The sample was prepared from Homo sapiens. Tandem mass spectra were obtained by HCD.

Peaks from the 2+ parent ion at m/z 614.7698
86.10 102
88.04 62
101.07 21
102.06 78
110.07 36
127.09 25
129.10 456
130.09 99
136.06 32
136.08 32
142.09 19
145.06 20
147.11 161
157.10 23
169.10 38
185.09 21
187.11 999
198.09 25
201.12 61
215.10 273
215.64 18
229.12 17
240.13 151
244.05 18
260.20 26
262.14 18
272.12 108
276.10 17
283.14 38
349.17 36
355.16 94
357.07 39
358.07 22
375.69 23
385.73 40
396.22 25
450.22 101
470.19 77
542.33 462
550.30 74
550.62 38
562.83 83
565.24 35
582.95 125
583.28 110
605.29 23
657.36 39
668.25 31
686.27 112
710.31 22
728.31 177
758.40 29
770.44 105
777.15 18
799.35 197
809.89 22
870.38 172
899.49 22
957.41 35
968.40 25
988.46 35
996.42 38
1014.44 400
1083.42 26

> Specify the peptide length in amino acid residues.
It has 12 residues.

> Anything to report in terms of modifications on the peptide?
None.

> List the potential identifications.
DVGSAAYDTSDK
Confidence in the match: very high, 99%

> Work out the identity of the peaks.
| m/z | ion |
|---|---|
| 88.04 | a1 |
| 129.10 | y1-H2O |
| 130.09 | y1-NH3 |
| 136.08 | immonium Y |
| 145.06 | internal GS |
| 147.11 | y1 |
| 157.10 | internal VG |
| 187.11 | a2 |
| 215.10 | b2 |
| 262.14 | y2 |
| 272.12 | b3 |
| 349.17 | y3 |
| 450.22 | y4 |
| 565.24 | y5 |
| 728.31 | y6 |
| 799.35 | y7 |
| 870.38 | y8 |
| 957.41 | y9 |
| 996.42 | y10-H2O |
| 1014.44 | y10 |

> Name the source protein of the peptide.
Synaptojanin-2 (SYNJ2, O15056), residues 783 to 794.

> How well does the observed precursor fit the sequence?
The theoretical m/z is 614.7700, which gives an error of -0.4 ppm.

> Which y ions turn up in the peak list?
y1, y2, y3, y4, y5, y6, y7, y8, y9 and y10.

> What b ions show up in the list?
b2 and b3.